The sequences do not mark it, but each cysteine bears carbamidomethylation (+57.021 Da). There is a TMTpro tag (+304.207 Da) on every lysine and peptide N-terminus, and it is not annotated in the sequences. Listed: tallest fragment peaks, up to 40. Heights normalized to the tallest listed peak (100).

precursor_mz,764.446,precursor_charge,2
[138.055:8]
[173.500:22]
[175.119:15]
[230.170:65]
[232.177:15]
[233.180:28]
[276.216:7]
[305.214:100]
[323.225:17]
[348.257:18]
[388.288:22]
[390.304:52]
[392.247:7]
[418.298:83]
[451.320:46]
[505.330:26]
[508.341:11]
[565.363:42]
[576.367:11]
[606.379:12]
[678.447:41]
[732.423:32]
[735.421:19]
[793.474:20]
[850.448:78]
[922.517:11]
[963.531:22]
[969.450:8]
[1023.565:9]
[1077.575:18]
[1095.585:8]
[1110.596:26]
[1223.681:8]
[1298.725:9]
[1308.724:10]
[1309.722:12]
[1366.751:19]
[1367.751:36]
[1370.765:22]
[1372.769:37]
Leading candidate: ISTEDINK
Match confidence: 0.99
Modified residues: only the fixed ones
Formula: C54[13C]14H116N12[15N]4O22
Calculated monoisotopic mass: 1526.8801 Da
Matched intensity: 58%
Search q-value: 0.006
Neutral mass: 1526.877 Da
Interpreted peaks: y1 451.320, y2 565.363, y3 678.447, y4 793.474, y5 922.517, y6 1023.565, y7 1110.596, b1 418.298, b2 505.330, b3 606.379, b4 735.421, b5 850.448, b6 963.531, b7 1077.575, a1 390.304, whole tag 305.214

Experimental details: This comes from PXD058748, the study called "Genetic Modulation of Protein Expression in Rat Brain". Species sampled: Rattus norvegicus. Sample conditions: material: whole brain. Cleaved with trypsin. Mass spectrometer: Orbitrap Fusion. Fragmentation method: HCD.